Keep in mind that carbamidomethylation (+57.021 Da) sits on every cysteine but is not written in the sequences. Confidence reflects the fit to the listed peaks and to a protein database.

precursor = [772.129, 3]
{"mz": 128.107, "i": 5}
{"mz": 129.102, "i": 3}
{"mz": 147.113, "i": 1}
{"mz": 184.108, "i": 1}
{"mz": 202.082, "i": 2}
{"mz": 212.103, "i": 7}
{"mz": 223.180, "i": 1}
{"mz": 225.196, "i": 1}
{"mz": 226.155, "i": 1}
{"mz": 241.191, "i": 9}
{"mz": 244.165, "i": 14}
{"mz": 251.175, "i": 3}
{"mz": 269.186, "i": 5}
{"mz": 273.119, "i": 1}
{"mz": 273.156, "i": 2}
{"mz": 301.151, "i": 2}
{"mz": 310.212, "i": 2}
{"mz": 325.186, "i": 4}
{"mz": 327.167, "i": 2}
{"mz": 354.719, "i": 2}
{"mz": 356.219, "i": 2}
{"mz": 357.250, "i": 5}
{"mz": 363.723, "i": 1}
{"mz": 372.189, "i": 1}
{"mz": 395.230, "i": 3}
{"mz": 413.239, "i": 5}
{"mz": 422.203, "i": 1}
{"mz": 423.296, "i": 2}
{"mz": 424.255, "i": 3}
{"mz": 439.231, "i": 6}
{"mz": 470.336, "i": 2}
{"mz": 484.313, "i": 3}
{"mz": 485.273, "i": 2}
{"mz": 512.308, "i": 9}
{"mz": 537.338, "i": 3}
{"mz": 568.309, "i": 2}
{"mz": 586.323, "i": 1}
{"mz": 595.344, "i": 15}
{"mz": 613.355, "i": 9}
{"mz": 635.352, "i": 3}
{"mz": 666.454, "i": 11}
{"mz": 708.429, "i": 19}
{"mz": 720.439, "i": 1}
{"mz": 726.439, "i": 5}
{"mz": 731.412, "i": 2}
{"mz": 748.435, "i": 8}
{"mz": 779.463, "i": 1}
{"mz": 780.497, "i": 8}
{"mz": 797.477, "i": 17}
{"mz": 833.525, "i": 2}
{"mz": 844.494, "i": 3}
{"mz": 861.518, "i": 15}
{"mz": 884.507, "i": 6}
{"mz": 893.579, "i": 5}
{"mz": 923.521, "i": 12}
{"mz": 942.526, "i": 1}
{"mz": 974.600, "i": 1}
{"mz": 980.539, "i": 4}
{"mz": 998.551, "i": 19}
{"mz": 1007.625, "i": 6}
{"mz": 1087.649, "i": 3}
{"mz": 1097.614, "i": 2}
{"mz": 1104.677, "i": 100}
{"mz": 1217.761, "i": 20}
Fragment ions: y1 +K (147.113) | y2 +P (244.165) | y3 +L (357.250) | y4 +L (470.336) | y6 +PV (666.454) | y7 +N (780.497) | y8 +I (893.579) | y9 +N (1007.625) | y10 +P (1104.677) | y11 +L (1217.761) | b2 +(+42.01)-LL (269.186) | b3 +S (356.219) | b4 +G (413.239) | b5 +V (512.308) | b6 +T (613.355) | b7 +I (726.439) | b8 +A (797.477) | b9 +S (884.507) | b11 +GG (998.551) | b12 +V (1097.614) | y1-H2O (129.102) | y2-H2O (226.155) | y10-NH3 (1087.649) | b2-H2O (251.175) | b4-H2O (395.230) | b6-H2O (595.344) | b7-H2O (708.429) | b8-H2O (779.463) | b10-H2O (923.521) | b11-H2O (980.539) | a1 (128.107) | a2 (241.191) | a5 (484.313) | PN-CO internal (184.108) | SGG internal (202.082) | PN internal (212.103) | ASGG internal (273.119) | SGGV internal (301.151) | VLP internal (310.212) | LPN internal (325.186) | PVLL internal (423.296) | VLPN internal (424.255) | PNIN internal (439.231) | PNINPV internal (635.352)
Leading candidate: (+42.01)-LLSGVTIASGGVLPNINPVLLPK (90%)
Theoretical neutral mass: 2313.3672 Da | Intensity explained: 87% | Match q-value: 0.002 | Precursor neutral mass: 2313.365 Da | Stretches of unproven order: L1-L2, P18-V19

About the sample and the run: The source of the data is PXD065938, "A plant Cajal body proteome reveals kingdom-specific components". The sample material stems from Nicotiana benthamiana. The study isolates plant Cajal bodies from Nicotiana benthamiana leaves by fluorescence-activated nuclei and particle sorting of coilin-GFP-labelled particles and profiles them by label-free proteomics against nuclear input and negative-control samples. TurboID proximity labelling with Cajal body proteins as baits, against free TurboID, complements the isolated proteome. The deposited runs are search-engine peak list partitions, each pooling spectra from all samples of one experiment. Conditions of this sample: material: leaf nuclear fractions and isolated Cajal bodies; extract: fluorescence-activated sorted nuclei and particles, crosslink reversed; method: label-free, Orbitrap Exploris 480, top20 HCD; pooled peak list. Proteolysis: trypsin. Peaks come from MaxQuant's processed lists, in which most multiply charged fragments are given as 1+.